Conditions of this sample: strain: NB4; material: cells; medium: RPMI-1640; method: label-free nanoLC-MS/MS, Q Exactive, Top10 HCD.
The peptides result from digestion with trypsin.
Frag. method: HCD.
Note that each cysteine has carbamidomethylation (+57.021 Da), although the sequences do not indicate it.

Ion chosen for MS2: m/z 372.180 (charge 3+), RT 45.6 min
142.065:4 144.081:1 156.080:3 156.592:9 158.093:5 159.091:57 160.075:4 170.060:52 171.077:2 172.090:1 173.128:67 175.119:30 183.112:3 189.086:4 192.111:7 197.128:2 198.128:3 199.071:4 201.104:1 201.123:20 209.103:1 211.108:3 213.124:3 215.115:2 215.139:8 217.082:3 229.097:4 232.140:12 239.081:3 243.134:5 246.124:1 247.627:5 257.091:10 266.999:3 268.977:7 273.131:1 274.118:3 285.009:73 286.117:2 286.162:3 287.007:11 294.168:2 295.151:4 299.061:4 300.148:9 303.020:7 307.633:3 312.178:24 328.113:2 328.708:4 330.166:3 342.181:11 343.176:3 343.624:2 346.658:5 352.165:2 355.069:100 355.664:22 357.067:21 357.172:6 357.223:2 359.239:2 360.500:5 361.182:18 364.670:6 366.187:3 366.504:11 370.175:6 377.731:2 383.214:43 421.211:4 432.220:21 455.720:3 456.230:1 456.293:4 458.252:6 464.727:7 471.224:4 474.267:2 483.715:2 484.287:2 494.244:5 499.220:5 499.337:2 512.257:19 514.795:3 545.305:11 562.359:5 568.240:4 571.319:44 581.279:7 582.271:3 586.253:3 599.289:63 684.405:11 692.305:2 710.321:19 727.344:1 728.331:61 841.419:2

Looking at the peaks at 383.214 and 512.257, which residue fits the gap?
Gap 129.043: glutamate (E), residue mass 129.043.

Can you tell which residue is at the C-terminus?
R, that is, arginine.

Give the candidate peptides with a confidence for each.
WSLQ(+0.98)SEAHR
Match confidence: 99%

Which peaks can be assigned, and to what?
175.119	y1
312.178	y2
156.592	y2++
383.214	y3
192.111	y3++
512.257	y4
599.289	y5
300.148	y5++
728.331	y6
364.670	y6++
841.419	y7
421.211	y7++
464.727	y8++
274.118	b2
158.093	y1-NH3
294.168	y2-H2O
295.151	y2-NH3
366.187	y3-NH3
494.244	y4-H2O
247.627	y4-H2O++
581.279	y5-H2O
710.321	y6-H2O
355.664	y6-H2O++
455.720	y8-H2O++
499.220	b4-NH3
586.253	b5-NH3
246.124	a2
366.504	p-NH3+++
330.166	int SLQ(+0.98)
159.091	immonium W